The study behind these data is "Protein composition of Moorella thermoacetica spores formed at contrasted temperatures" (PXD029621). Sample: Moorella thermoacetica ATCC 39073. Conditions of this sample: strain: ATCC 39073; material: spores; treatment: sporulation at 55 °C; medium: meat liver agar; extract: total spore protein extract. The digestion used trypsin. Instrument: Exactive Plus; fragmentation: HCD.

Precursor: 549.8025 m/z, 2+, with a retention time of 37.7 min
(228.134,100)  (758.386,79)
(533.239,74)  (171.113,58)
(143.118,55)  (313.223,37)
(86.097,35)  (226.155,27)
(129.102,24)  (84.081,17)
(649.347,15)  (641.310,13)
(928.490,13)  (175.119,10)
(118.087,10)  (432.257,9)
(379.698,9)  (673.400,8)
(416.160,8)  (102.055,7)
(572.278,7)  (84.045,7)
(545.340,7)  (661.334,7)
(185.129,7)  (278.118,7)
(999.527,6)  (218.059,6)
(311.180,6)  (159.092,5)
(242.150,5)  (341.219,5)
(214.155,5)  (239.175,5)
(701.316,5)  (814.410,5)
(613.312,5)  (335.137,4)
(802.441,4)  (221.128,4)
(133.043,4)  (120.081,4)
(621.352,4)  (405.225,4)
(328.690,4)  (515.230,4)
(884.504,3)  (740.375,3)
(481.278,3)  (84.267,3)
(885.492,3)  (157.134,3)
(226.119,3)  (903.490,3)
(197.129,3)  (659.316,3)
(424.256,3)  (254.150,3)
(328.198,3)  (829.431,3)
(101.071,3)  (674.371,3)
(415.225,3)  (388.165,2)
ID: VAGLPKPTGC(cam)V
Confidence in the match: 0.99
Theoretical neutral mass: 1097.5903 Da
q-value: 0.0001
Protein: DsrC-like protein (Moth_1632, Q2RI05)
Protein positions: 95-105
Peak identities: 84.081 imm K-NH3, 86.097 imm L/I, 118.087 y1+, 133.043 imm C(cam), 143.118 a2+, 171.113 b2+, 218.059 int(GC(cam)), 226.155 int(PK), 228.134 b3+, 242.150 int(AGL), 278.118 y2+, 313.223 a4+, 335.137 y3+, 341.219 b4+, 379.698 y7++, 416.160 int(PTGC(cam)), 424.256 int(PKPT), 481.278 int(PKPTG), 515.230 y5-H2O+, 533.239 y5+, 641.310 int(PKPTGC(cam)), 661.334 y6+, 740.375 y7-H2O+, 758.386 y7+, 928.490 y9+, 999.527 y10+
Probably mixed in: TFRPFPTEQIKER (3+, m/z 550.30): 175.119 y1+, 405.225 b3+, 432.257 y3+, 545.340 y4+, 649.347 b5+, 673.400 y5+, 802.441 y6+, 903.490 y7+